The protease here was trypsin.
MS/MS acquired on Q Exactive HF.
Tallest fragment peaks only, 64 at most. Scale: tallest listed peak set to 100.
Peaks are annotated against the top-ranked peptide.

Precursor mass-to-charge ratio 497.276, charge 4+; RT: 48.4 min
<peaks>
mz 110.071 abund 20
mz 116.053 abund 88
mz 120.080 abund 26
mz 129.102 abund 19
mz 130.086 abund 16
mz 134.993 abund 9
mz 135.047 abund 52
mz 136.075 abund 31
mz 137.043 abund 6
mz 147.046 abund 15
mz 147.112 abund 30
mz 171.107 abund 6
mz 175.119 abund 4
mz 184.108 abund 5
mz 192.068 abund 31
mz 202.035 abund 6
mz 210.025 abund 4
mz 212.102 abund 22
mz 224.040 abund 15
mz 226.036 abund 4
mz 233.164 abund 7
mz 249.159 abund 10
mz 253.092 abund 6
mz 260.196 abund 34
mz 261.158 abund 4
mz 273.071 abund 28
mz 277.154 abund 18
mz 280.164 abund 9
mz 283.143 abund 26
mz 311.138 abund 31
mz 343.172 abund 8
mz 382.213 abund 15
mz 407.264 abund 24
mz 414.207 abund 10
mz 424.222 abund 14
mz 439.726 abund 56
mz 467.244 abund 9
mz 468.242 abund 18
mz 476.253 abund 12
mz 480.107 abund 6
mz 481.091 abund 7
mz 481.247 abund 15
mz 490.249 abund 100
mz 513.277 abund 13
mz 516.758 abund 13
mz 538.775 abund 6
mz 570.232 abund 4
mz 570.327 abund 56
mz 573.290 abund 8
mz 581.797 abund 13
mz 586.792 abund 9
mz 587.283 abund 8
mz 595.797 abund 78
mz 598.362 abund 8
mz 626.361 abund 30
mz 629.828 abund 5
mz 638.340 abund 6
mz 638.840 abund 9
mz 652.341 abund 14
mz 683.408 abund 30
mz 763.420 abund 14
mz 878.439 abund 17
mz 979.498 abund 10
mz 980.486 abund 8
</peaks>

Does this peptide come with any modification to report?
Modifications to report: none.

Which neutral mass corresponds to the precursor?
(m/z − 1.00728) × 4 = 1985.075 Da.

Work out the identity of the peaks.
imm. H (110.071) | imm. F (120.080) | y1-H2O (129.102) | y1-NH3 (130.086) | imm. Y (136.075) | y1 (147.112) | internal PN-CO (184.108) | internal PN (212.102) | internal FI-CO (233.164) | internal HD (253.092) | y2 (260.196) | internal FI (261.158) | y4-NH3++ (277.154) | internal YF-CO (283.143) | internal YF (311.138) | b3 (343.172) | b7++ (382.213) | y3 (407.264) | b4 (414.207) | internal LYF (424.222) | b8++ (439.726) | b9-H2O++ (481.247) | b9++ (490.249) | b5 (513.277) | b10++ (538.775) | y4 (570.327) | b11-H2O++ (586.792) | b11-NH3++ (587.283) | b11++ (595.797) | a6 (598.362) | b6 (626.361) | b12++ (652.341) | y5 (683.408) | b7 (763.420) | b8 (878.439) | b9 (979.498)

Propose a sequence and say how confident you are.
RADAVLHDTPNILYFIK
Confidence: 99%